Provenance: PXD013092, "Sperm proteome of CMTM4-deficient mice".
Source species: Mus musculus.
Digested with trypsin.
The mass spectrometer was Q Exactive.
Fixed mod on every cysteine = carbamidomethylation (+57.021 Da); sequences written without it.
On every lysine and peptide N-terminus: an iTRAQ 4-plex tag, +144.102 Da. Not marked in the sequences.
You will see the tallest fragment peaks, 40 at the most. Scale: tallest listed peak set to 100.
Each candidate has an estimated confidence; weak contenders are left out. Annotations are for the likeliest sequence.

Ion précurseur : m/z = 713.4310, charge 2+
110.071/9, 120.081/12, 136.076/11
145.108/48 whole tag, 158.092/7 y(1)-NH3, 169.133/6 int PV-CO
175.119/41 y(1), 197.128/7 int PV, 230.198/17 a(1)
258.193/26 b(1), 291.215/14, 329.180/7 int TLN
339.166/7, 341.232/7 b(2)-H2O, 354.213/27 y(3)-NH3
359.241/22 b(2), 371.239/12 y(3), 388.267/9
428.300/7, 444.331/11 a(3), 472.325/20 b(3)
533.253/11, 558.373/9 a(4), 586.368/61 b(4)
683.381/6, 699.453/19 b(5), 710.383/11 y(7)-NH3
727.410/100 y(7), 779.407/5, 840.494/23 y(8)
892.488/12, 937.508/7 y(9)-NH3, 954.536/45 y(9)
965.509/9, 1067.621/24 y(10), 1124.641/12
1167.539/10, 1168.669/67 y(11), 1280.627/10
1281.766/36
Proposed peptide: ITLNLPASTPVR - almost certain, 99%
Modified residues: only the fixed ones
Formula: C61[13C]3H112N17[15N]O18
Calculated mass: 1424.8473 Da
Precursor error: +0.1 ppm
Matched intensity: 77%
Bonds covered: 7 of 11
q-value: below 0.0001
Protein match: Ubiquitin carboxyl-terminal hydrolase 47 (Usp47, Q8BY87)
Measured neutral mass: 1424.847 Da
Residues whose order the peaks leave open: P6-T9, P10-V11